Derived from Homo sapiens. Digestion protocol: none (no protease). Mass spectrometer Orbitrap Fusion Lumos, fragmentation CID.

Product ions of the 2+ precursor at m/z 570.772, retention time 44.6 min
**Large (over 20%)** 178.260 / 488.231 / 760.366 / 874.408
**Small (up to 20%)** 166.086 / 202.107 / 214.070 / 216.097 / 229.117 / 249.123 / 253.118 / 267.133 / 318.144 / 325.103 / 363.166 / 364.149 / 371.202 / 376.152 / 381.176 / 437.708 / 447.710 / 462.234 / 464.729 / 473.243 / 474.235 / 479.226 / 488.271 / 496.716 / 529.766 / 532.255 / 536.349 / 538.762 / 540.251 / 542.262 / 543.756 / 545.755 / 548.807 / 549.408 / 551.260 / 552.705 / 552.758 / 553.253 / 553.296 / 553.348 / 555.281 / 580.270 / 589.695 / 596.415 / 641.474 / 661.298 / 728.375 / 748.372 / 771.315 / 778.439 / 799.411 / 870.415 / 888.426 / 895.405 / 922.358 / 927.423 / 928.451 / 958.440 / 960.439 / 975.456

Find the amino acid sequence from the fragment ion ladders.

The precursor m/z of 570.772 at charge 2+ translates to a neutral mass of 1139.529 Da.

With water plus a proton (19.018) as the starting point, the y ladder from the C-terminus reads:
y1 166.086: +147.068 = F
y2 267.133: +101.047 = T
y3 381.176: +114.043 = N
Whole peptide (MH+) minus the last y ion: 759.36 = a stretch that the mass alone does not identify

b ladder, read from the N-terminal end, beginning with a proton (1.007):
b2 229.117: +228.110 = perhaps D + L/I, or E + V, or M + P (order unknown)
b3 376.152: +147.035 = M(+15.99)
b4 532.255: +156.103 = R
b5 661.298: +129.043 = E
b6 760.366: +99.068 = V
b7 874.408: +114.042 = N
b8 975.456: +101.048 = T
The gap from the last b ion to the whole peptide (MH+, less water) is 147.07, which corresponds to F

Combined: [228.110 Da]M[Oxidation]REVNTF. These steps give only the mass of each gap.

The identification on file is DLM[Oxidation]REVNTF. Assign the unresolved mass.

228.110 Da is DL, whose residues add up to 228.111.
Peptide mass: 1139.528 Da (calculated).

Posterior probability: 99%
Assigned peaks:
166.086: y1
267.133: y2
381.176: y3
229.117: b2
376.152: b3
532.255: b4
661.298: b5
760.366: b6
874.408: b7
437.708: b7++
975.456: b8
488.231: b8++
249.123: y2-H2O
363.166: y3-H2O
364.149: y3-NH3
462.234: y4-H2O
895.405: y7-NH3
447.710: y7-H2O++
958.440: b8-NH3
479.226: b8-H2O++
216.097: internal NT